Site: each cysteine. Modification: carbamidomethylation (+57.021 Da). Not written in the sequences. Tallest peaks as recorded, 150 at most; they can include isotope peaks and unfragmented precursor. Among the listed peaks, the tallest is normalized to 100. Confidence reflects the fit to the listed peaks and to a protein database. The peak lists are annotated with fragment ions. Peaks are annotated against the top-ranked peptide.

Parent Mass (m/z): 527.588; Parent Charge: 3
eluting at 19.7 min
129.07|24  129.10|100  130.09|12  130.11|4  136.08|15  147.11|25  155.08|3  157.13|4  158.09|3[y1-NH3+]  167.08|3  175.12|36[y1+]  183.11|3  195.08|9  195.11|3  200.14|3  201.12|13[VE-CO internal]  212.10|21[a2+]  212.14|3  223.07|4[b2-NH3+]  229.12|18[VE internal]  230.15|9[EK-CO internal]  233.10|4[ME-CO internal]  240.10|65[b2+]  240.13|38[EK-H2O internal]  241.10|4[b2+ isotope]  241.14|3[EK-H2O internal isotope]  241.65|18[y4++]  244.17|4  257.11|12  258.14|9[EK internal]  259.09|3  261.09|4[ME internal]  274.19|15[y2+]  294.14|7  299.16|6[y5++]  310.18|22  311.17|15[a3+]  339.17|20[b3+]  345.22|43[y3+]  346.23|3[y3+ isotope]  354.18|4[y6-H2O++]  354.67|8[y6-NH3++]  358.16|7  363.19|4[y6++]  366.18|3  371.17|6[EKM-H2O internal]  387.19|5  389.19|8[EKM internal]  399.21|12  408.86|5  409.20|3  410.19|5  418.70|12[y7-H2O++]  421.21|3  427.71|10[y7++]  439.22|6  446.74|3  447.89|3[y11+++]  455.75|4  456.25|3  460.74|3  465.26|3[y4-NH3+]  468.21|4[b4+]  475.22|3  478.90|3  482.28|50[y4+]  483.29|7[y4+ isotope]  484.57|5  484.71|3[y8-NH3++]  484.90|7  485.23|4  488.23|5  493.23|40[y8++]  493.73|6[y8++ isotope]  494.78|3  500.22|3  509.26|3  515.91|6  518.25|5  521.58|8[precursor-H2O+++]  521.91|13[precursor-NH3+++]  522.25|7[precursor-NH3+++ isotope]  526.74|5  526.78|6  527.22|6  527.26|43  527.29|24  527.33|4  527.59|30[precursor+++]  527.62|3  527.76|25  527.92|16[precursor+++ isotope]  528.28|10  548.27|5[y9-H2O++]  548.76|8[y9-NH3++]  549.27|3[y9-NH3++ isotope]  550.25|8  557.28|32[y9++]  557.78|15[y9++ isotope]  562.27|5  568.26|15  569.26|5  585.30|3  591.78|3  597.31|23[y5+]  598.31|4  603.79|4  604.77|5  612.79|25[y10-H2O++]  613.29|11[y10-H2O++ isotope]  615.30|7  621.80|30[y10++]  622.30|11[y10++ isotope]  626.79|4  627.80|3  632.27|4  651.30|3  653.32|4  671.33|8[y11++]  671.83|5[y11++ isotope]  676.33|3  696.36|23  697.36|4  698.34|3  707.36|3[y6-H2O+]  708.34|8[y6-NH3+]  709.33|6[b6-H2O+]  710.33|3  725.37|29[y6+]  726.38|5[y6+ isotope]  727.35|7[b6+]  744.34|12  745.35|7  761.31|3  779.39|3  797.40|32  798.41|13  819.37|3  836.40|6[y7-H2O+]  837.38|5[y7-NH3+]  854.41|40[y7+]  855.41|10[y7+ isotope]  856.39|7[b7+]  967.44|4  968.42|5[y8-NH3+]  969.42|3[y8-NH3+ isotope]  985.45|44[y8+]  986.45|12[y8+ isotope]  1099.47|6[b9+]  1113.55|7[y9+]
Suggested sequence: [Gln->pyro-Glu]-QQVEKMEQDHAVR
Confidence in the match: 99%
Modifications: cyclisation to pyroglutamate on the N-terminus | Chemical formula: C65H105N21O23S | Calculated monoisotopic mass: 1579.7413 Da | Matched intensity: 59% | Precursor neutral mass: 1579.742 Da | Order not shown by the fragments: Q1-Q2

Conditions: The sample analysed here came from Homo sapiens. Protein cleavage by trypsin. MS2 fragmentation method: HCD.